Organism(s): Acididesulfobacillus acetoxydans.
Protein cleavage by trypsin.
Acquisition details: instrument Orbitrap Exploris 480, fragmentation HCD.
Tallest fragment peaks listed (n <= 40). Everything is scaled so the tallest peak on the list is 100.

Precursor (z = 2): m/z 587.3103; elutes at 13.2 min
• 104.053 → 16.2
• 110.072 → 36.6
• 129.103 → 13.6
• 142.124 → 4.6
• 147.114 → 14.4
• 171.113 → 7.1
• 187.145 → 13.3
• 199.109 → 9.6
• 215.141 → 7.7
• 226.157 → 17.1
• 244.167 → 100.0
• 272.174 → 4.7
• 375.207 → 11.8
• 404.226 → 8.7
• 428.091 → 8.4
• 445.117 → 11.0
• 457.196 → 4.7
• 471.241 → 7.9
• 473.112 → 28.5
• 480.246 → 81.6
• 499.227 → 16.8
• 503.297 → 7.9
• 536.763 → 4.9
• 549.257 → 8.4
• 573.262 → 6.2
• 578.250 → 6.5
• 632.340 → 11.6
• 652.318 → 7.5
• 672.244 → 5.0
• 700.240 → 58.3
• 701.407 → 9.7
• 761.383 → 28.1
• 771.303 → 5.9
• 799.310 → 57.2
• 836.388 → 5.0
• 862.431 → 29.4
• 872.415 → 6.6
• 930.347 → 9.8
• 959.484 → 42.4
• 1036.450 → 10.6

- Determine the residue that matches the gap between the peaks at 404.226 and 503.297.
  The two peaks differ by 99.071; this matches valine (V), residue mass 99.068.

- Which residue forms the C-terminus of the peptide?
  R, arginine.

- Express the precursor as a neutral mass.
  That works out to 1172.606 Da: (m/z − 1.00728) × 2.

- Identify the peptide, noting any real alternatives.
  LTPTEEVTGAR
Conf.: 0.99

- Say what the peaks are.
  187.145 [a2] | 215.141 [b2] | 404.226 [y4] | 457.196 [int. PTEE] | 471.241 [y9-H2O 2+] | 480.246 [y9 2+] | 503.297 [y5] | 632.340 [y6] | 761.383 [y7] | 862.431 [y8] | 959.484 [y9]